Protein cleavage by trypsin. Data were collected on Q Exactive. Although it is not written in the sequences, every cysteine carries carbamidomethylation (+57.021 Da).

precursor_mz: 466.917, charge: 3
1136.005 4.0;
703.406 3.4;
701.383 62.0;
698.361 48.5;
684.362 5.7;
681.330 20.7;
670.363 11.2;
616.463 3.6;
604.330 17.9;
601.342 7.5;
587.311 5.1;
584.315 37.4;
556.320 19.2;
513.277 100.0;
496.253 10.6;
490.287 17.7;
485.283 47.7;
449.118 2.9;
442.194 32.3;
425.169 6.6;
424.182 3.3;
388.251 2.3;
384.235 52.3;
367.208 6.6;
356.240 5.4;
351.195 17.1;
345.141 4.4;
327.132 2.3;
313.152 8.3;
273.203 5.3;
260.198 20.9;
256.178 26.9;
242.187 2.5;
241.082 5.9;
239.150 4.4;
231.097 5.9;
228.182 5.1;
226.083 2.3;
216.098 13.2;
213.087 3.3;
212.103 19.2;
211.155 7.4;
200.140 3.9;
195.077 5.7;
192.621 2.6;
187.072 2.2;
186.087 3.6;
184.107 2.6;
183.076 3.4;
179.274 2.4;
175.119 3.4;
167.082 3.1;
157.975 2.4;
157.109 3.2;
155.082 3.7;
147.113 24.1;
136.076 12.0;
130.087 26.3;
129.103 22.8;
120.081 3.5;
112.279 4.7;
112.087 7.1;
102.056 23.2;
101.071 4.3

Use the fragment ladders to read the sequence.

The neutral mass is 1397.729 Da for the 3+ precursor at m/z 466.917.

y ladder from the C-terminus, baseline water + proton = 19.018:
y1 147.113: +128.095 = K
y2 260.198: +113.085 = L/I
y4 490.287: +230.089 = a gap consistent with E + T, or M + V
y5 604.330: +114.043 = N
y6 701.383: +97.053 = P
Whole peptide (MH+) minus the last y ion: 697.35 = a gap, left open

Series: b; read from: N-terminus; start: a proton (1.007):
b2 256.178: +255.171 = a gap consistent with R + V
b3 384.235: +128.057 = Q
b4 513.277: +129.042 = E
b5 584.315: +71.038 = A
b6 698.361: +114.046 = N

Combined: <255.171>QEANPN<230.089>LK. These steps give only the mass of each gap. L is written for L/I.

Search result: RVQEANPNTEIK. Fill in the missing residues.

- RV: calculated 255.170, observed 255.171
- TE: calculated 230.090, observed 230.089
The whole peptide comes to 1397.726 Da, against 1397.729 measured.

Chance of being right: 99%
Assigned peaks: 101.071 imm. Q; 102.056 imm. E; 112.087 imm. R-NH3; 120.081 b2-NH3++; 129.103 y1-H2O; 130.087 y1-NH3; 147.113 y1; 184.107 b3-NH3++; 186.087 internal-AN; 192.621 b3++; 212.103 internal-NP; 213.087 internal-TE-H2O; 216.098 internal-NT; 228.182 a2; 231.097 internal-TE; 239.150 b2-NH3; 242.187 y2-H2O; 256.178 b2; 260.198 y2; 313.152 internal-PNT; 327.132 internal-NTE-H2O; 345.141 internal-NTE; 351.195 y6++; 356.240 a3; 367.208 b3-NH3; 384.235 b3; 442.194 internal-PNTE; 485.283 a4; 490.287 y4; 496.253 b4-NH3; 513.277 b4; 556.320 a5; 584.315 b5; 604.330 y5; 670.363 a6; 681.330 b6-NH3; 684.362 y6-NH3; 698.361 b6; 701.383 y6